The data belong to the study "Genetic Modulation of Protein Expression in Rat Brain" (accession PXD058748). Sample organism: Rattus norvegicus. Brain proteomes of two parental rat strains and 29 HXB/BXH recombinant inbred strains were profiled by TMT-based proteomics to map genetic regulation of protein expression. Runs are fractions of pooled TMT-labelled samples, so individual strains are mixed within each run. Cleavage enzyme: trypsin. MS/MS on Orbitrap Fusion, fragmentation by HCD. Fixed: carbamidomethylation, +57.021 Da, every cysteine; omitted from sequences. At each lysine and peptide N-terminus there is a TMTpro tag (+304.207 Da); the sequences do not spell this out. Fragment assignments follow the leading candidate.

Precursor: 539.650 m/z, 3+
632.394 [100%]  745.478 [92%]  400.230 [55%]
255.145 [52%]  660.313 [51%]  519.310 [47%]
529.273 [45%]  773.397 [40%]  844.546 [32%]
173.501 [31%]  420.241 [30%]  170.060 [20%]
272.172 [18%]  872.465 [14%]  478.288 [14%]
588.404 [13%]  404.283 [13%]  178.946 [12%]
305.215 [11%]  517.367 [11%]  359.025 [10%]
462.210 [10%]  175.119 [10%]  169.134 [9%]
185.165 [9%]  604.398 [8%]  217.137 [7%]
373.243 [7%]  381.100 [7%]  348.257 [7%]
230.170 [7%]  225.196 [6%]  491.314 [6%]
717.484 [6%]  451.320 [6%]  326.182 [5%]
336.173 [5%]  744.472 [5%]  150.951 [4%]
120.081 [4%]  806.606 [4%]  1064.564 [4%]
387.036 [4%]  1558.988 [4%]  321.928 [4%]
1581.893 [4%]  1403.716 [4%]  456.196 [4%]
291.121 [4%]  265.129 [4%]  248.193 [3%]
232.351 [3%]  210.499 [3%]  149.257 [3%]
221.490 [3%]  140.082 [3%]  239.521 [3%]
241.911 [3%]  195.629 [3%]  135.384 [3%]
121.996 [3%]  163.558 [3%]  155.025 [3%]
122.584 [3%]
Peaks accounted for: y1 at 175.119; y2 at 272.172; y4 at 400.230; y5 at 529.273; y6 at 660.313; y7 at 773.397; y8 at 872.465; b1 at 420.241; b2 at 519.310; b3 at 632.394; b4 at 745.478; b5 at 844.546; y2-NH3 at 255.145; y3-NH3 at 326.182; a2 at 491.314; a3 at 604.398; a4 at 717.484; cleaved tag at 305.215
Ranking:
  DVLLVLMEGAPR	0.99
Modified residues: only the fixed ones | Chemical formula: C66[13C]7H126N16[15N]2O20S | Share of listed intensity explained: 68% | Backbone bonds with an ion: 10 of 11 | Protein: Probable proton-coupled zinc antiporter SLC30A3 (Slc30a3, Q6QIX3) | Protein positions: 287-298 | Protein's organism: Rattus norvegicus | Observed mass: 1615.928 Da | Stretches of unproven order: G9-A10